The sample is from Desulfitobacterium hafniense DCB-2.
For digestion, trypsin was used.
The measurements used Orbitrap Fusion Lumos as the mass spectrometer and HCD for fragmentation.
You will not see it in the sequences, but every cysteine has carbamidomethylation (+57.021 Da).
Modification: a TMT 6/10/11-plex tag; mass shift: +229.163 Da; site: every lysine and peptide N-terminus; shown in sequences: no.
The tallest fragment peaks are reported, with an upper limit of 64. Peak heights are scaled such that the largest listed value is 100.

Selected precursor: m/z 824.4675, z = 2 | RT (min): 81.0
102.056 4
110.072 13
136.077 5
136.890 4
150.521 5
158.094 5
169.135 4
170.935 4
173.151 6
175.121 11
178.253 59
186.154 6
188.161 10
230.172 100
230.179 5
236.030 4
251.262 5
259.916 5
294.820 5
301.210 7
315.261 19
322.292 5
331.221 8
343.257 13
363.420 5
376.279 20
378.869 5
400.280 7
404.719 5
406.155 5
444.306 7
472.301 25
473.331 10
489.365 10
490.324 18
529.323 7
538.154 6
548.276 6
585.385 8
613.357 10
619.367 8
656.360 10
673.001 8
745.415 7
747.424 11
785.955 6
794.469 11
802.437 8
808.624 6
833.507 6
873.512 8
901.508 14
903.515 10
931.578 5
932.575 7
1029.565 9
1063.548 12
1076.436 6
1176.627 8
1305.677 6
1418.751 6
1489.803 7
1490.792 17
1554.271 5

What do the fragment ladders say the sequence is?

The precursor at m/z 824.4675 with charge 2+ has a neutral mass of 1646.920 Da.

The y series is read from the C-terminus and starts from water plus a proton (19.018):
y1 376.279: +357.261 = K(+229.16)
y? 490.324: +114.045 = a mass that would fit N, or G + G
y? 619.367: +129.043 = E
y? 747.424: +128.057 = Q
y? 903.515: +156.091 = a gap that may be R, or G + V (this step gives no order)
y? 1063.548: +160.033 = C(+57.02)
y? 1176.627: +113.079 = L/I
y? 1305.677: +129.050 = E
Subtract the last y ion from the whole peptide (MH+): 342.25 = L/I with the terminal +229.16

b-ion series, N-terminus onward, starting at 1.007 (a proton):
b1 343.257: +342.250 = L/I with the terminal +229.16
b2 472.301: +129.044 = E
b3 585.385: +113.084 = L/I
b4 745.415: +160.030 = C(+57.02)
b5 802.437: +57.022 = G
b6 901.508: +99.071 = V
b7 1029.565: +128.057 = Q

Sequence with mass gaps: LELCGVQE<gap 114.045>K. L = Leu or Ile.

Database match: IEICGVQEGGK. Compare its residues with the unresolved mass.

114.045: GG, 114.043 by calculation
The whole peptide comes to 1646.907 Da, against 1646.920 measured.

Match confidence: 99%
Identified fragments: 102.056 Imm-E, 230.172 tag ion, 315.261 a(1), 343.257 b(1), 376.279 y(1), 444.306 a(2), 472.301 b(2), 490.324 y(3), 585.385 b(3), 619.367 y(4), 745.415 b(4), 747.424 y(5), 802.437 b(5), 873.512 a(6), 901.508 b(6), 903.515 y(7), 1029.565 b(7), 1063.548 y(8), 1176.627 y(9), 1305.677 y(10)